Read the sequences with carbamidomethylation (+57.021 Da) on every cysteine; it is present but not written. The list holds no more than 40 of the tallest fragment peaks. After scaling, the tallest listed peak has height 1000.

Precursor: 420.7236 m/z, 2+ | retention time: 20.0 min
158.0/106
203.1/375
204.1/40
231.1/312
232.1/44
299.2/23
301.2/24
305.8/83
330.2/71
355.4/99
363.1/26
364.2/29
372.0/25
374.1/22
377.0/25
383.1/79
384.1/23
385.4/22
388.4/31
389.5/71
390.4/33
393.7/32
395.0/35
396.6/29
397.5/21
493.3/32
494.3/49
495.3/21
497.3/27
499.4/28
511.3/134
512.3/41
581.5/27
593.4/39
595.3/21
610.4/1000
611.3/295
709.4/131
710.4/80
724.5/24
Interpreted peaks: 203.1 a2, 231.1 b2, 305.8 y5(2+), 330.2 b3, 355.4 y6(2+) or b6(2+), 494.3 y4-NH3, 495.3 y4-NH3 iso1, 511.3 y4, 512.3 y4 iso1, 595.3 b5, 610.4 y5, 611.3 y5 iso1, 709.4 y6
Matches:
- MVVQHNL (confident)
Modified residues: none
Elemental formula: C36H61N11O10S
Bonds covered: 4 of 6
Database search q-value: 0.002
Observed mass: 839.433 Da
Order taken from the database: Q4-H5, N6-L7

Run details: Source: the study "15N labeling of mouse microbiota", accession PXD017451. Sample conditions: organism: Mus musculus gut microbiota; material: stool; treatment: 15N-labelled diet; mixture: labelled sample plus unlabelled day 0 reference. Proteins were proteolysed with trypsin. The instrument was LTQ Orbitrap Elite, and the fragmentation method was CID. Fragments were measured at unit resolution, so match them within 0.5 m/z.